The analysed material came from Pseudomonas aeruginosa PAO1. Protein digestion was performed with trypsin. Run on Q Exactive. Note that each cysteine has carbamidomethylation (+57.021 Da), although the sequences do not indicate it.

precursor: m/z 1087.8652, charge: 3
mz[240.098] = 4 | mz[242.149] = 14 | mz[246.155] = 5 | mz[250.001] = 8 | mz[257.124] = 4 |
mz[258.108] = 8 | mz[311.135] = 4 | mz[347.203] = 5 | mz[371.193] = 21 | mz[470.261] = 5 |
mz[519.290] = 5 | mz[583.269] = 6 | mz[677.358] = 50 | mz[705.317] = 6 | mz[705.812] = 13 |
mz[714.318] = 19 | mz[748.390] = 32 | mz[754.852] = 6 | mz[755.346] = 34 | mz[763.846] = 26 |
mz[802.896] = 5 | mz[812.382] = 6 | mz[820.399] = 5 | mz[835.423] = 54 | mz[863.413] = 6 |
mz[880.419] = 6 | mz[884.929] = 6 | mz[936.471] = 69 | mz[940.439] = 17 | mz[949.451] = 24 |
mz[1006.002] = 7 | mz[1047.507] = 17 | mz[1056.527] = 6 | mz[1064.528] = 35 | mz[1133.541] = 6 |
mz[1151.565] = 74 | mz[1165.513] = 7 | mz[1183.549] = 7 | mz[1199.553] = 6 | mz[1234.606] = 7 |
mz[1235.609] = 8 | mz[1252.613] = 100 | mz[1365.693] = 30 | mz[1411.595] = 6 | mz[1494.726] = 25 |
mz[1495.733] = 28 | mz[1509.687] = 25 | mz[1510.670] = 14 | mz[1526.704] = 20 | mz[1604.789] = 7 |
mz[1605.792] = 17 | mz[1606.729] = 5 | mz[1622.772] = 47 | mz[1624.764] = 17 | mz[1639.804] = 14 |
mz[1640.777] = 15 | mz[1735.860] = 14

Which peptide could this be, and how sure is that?
- QQASSAGHISNTMNVIQEITSQTSAGTTATAR	0.99

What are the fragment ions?
240.10: b2-NH3+
242.15: internal-IQ
246.16: y2+
257.12: b2+
258.11: internal-QE
311.14: b3-NH3+
347.20: y3+
371.19: internal-IQE
470.26: internal-VIQE
519.29: y5+
583.27: b12-NH3++
677.36: y7+
705.32: b14-H2O++
705.81: b14-NH3++
714.32: b14++
748.39: y8+
754.85: b15-H2O++
755.35: b15-NH3++
763.85: b15++
802.90: y16-H2O++
820.40: b16++
835.42: y9+
863.41: b9-NH3+
880.42: b9+
936.47: y10+
940.44: b18-NH3++
949.45: b10-H2O+
1047.51: y11-NH3+
1064.53: y11+
1133.54: y12-H2O+
1151.57: y12+
1165.51: b12-NH3+
1234.61: y13-H2O+
1235.61: y13-H2O+ isotope
1252.61: y13+
1365.69: y14+
1494.73: y15+
1495.73: y15+ isotope
1509.69: b15-NH3+
1526.70: b15+
1604.79: y16-H2O+
1605.79: y16-NH3+
1622.77: y16+
1639.80: b16+
1735.86: y17+

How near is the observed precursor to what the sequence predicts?
theoretical_mz=1087.8637; error=+1.4 ppm.

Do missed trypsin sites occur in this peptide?
No, none.